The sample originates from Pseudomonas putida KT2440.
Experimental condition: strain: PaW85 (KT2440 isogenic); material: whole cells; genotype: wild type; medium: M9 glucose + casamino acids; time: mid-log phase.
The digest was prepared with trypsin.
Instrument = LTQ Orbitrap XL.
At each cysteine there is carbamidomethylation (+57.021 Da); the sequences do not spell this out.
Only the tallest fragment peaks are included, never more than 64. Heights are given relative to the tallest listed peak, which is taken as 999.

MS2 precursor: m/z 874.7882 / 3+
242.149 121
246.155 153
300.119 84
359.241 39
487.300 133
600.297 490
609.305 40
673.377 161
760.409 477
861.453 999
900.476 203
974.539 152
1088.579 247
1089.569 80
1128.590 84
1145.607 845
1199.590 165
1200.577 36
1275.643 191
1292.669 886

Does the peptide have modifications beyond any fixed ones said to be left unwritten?
Negative.

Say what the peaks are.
{"246.155": "y2 +AR", "359.241": "y3 +I", "487.300": "y4 +Q", "673.377": "y5 +W", "760.409": "y6 +S", "861.453": "y7 +T", "974.539": "y8 +L", "1088.579": "y9 +N", "1145.607": "y10 +G", "1292.669": "y11 +F", "242.149": "b2 +LQ", "900.476": "b8", "609.305": "b11++ +TES", "1275.643": "y11-NH3", "1199.590": "b11-H2O", "1200.577": "b11-NH3", "600.297": "b11-H2O++"}

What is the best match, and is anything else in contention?
LQDKSNTLTESIFGNLTSWQIAR
Assignment confidence: 99%

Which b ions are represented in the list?
b2, b8 and b11.

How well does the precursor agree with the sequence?
Theoretical m/z = 874.7889, thus error = -0.8 ppm.

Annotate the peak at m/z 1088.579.
The identity of the m/z 1088.579 peak is y9: the last 9 residues (NLTSWQIAR), charge 1+.

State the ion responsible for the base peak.
m/z 861.453 is assigned as y7, that is, the last 7 residues (TSWQIAR), charge 1+.